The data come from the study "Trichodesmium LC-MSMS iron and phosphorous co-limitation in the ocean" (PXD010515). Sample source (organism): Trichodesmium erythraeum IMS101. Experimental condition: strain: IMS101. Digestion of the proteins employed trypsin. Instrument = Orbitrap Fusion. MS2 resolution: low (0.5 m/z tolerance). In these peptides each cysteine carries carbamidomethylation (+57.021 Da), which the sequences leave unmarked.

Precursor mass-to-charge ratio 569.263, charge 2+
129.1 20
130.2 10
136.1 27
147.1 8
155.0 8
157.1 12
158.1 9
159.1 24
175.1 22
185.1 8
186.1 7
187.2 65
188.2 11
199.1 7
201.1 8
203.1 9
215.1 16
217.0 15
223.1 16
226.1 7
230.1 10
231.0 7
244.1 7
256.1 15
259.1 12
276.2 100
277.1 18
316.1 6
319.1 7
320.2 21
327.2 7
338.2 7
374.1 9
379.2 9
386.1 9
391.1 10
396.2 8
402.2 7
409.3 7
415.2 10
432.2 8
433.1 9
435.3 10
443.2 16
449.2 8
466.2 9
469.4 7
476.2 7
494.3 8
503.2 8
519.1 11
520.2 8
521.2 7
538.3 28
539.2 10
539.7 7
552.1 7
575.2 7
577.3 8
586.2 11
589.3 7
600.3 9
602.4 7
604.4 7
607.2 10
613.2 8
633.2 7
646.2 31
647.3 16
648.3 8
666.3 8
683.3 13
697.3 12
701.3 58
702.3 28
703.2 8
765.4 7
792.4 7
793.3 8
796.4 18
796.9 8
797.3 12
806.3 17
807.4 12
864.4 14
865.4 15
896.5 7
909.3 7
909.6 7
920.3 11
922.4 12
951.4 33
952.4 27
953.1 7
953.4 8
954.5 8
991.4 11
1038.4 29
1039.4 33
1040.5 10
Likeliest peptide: VSSYYFDTR (almost certain)
Mods: none; Monoisotopic mass: 1136.5138 Da; Share of listed intensity explained: 39%; Bonds covered: 8 of 8; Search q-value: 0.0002; Protein's organism: Trichodesmium erythraeum; Neutral mass: 1136.511 Da; Order not fixed by the main ion series: none
Fragment matches: 136.1 Y immonium, 157.1 y1-H2O, 159.1 a2, 175.1 y1, 187.2 b2, 256.1 b3-H2O, 259.1 y2-NH3, 276.2 y2, 374.1 y3-NH3, 391.1 y3, 409.3 a4, 538.3 y4, 539.2 y4 isotope, 600.3 b5, 683.3 y5-H2O, 701.3 y5, 702.3 y5 isotope, 864.4 y6, 951.4 y7, 1038.4 y8